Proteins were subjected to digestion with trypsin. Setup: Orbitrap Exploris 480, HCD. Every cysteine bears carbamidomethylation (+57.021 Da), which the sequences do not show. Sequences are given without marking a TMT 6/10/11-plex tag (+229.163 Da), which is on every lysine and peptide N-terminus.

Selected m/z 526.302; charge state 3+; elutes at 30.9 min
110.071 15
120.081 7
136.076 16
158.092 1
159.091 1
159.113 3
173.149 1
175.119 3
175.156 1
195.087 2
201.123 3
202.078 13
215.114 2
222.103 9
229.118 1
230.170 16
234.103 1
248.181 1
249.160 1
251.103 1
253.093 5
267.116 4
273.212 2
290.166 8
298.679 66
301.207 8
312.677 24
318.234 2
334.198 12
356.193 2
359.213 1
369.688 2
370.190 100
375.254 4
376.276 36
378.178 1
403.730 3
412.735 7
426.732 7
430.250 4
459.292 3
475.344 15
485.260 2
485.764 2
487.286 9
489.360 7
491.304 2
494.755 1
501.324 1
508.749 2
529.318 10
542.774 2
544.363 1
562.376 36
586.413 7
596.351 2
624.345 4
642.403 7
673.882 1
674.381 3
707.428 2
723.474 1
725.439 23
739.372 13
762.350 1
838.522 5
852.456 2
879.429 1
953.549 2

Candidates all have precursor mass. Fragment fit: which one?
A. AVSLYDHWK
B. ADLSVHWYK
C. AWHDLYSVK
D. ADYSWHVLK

AWHDLYSVK, choice C. Counting the matched b and y ions gives 2 for A, 3 for B, 14 for C and 3 for D.

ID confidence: 99%
Fragment annotation: imm H 110.07, imm Y 136.08, imm W 159.09, int DL-28 201.12, int DL 229.12, cleaved tag 230.17, int YS 251.10, int HD 253.09, a1 273.21, b1 301.21, b3^2+ 312.68, b4^2+ 370.19, y1 376.28, b5^2+ 426.73, a2 459.29, y2 475.34, b2 487.29, b7-18^2+ 542.77, y3-18 544.36, y3 562.38, a3 596.35, b3 624.35, y4-18 707.43, y4 725.44, b4 739.37, y5 838.52, b5 852.46, y6 953.55